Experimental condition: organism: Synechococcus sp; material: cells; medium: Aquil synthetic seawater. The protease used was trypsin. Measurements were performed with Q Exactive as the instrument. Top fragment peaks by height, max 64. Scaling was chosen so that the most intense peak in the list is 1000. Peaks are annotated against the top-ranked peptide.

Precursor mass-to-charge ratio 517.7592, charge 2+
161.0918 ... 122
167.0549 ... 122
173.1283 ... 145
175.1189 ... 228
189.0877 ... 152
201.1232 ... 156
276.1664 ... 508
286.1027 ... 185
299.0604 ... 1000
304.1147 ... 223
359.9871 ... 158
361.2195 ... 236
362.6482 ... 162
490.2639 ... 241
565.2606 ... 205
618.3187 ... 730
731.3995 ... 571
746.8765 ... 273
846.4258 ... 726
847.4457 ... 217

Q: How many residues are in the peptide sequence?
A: A total of 9 residues.

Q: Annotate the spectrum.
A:
mz,ion
175.1189,y1+
361.2195,y3+
490.2639,y4+
618.3187,y5+
731.3995,y6+
846.4258,y7+
189.0877,b2+
304.1147,b3+
286.1027,b3-H2O+
161.0918,a2+

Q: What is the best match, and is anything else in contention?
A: TSDLQEVSR
Confidence in the match: 99%

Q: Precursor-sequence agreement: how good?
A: By calculation the m/z is 517.7593, which means an error of -0.2 ppm.

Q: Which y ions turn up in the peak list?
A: y1, y3, y4, y5, y6 and y7.